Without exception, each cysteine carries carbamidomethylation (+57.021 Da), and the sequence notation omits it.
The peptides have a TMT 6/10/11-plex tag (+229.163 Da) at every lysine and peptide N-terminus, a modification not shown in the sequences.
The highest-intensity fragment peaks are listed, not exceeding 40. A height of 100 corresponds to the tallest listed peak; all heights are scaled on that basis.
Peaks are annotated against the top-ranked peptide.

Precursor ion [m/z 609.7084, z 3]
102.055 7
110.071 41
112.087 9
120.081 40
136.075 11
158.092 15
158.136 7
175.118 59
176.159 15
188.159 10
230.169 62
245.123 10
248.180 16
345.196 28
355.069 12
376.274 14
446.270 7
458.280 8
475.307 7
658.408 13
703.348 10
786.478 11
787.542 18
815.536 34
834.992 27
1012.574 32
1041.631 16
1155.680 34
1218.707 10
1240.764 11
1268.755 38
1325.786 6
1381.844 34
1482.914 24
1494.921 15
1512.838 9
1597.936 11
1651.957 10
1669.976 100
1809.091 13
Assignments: 175.12 = y1+ +R | 446.27 = y4+ +LAS | 786.48 = y7+ +NLL | 1012.57 = y9+ +PE | 1482.91 = y11+ +LK | 345.20 = b1+ +D | 458.28 = b2+ +L | 815.54 = b3+ +K | 1041.63 = b5+ +PE | 1155.68 = b6+ +N | 1268.76 = b7+ +L | 1381.84 = b8+ +L | 1494.92 = b9+ +L | 158.09 = y1-NH3+ | 245.12 = y2-NH3+ | 787.54 = a3+ | 1240.76 = a7+ | 102.06 = imm E | 112.09 = imm R-NH3 | 230.17 = tag ion
Suggested sequence: DLKPENLLLASR (99%)
PTMs: only the fixed ones
Mass error: +0.1 ppm
Explained intensity: 56%
Backbone bonds with an ion: 9 of 11
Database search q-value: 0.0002
Measured neutral mass: 1826.103 Da
Order taken from the database: P4-E5, A10-S11

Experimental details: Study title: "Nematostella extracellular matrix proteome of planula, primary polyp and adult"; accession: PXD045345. The sample was obtained from Nematostella vectensis. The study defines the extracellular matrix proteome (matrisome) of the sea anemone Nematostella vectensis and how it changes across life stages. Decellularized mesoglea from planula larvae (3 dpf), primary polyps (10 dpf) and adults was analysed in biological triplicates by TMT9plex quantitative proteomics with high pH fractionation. Experimental condition: material: decellularized mesoglea (extracellular matrix). The digesting enzyme was trypsin. Acquisition instrument: Q Exactive.